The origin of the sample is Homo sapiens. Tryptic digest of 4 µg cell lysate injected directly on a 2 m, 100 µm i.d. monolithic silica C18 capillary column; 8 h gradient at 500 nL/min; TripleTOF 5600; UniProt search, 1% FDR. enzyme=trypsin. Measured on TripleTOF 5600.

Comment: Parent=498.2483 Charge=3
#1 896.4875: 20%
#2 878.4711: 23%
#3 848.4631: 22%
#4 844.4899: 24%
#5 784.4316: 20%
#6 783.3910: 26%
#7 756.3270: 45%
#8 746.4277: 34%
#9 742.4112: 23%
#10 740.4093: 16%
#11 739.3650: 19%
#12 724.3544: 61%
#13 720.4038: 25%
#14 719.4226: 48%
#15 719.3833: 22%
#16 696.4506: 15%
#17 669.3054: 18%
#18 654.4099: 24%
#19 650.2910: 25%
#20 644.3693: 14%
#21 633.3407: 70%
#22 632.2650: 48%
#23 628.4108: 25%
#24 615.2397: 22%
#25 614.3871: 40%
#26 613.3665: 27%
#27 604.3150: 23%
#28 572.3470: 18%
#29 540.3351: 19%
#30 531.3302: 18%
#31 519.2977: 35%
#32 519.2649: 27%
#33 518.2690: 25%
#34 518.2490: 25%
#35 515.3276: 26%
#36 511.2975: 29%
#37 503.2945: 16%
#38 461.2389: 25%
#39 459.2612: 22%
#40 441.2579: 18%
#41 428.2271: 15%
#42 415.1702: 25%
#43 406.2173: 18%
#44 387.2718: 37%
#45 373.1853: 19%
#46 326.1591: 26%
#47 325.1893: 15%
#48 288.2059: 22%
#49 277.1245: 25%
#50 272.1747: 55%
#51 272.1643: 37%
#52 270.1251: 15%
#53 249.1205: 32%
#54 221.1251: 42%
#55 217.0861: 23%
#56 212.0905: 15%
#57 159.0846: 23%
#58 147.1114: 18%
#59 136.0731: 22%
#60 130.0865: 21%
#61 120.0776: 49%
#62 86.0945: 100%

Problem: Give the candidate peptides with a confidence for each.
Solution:
#1 TFDATNPLNLC(+57.02)VK (prob. 99%)

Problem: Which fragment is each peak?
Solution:
- 147.1114: y1
- 406.2173: y3
- 519.2977: y4
- 633.3407: y5
- 746.4277: y6
- 249.1205: b2
- 650.2910: b6
- 130.0865: y1-NH3
- 632.2650: b6-H2O
- 221.1251: a2
- 325.1893: internal NPL
- 86.0945: immonium L/I